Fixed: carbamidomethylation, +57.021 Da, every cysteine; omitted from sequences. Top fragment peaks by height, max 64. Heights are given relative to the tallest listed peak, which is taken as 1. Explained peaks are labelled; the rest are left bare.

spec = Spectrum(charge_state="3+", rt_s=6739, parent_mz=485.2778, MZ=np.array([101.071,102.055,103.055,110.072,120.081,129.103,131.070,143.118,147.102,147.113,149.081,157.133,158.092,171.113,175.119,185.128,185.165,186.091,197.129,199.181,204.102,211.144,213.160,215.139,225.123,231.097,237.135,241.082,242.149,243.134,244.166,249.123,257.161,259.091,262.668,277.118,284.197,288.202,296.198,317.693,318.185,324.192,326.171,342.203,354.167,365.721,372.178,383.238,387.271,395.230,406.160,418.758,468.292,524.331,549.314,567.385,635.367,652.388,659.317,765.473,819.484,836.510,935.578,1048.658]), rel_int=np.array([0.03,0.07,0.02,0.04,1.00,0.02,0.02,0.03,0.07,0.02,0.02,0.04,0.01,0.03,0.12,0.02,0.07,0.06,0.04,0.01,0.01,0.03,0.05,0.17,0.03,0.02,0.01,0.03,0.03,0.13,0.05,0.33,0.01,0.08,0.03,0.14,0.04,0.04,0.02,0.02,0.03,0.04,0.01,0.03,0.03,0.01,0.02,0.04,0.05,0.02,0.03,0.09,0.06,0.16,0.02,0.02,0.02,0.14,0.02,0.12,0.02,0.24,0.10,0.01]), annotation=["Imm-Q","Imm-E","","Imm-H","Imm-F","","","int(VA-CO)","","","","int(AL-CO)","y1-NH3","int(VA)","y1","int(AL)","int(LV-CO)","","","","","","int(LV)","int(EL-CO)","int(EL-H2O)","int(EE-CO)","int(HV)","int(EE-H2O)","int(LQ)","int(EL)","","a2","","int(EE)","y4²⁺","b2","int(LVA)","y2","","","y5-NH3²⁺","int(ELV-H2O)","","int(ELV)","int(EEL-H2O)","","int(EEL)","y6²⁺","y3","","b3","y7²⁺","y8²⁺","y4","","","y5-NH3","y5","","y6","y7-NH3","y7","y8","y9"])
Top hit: FEELVALQHVLR, 0.99
Mods: none; Calculated monoisotopic mass: 1452.8089 Da; Precursor mass error: +1.8 ppm; Matched intensity: 88%; Backbone bonds with an ion: 10 of 11; Observed mass: 1452.812 Da; Order not fixed by the main ion series: F1-E2

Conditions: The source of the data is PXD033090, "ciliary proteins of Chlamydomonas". organism=Chlamydomonas reinhardtii. enzyme=trypsin. The spectra come from Q Exactive HF, and fragmentation was by HCD.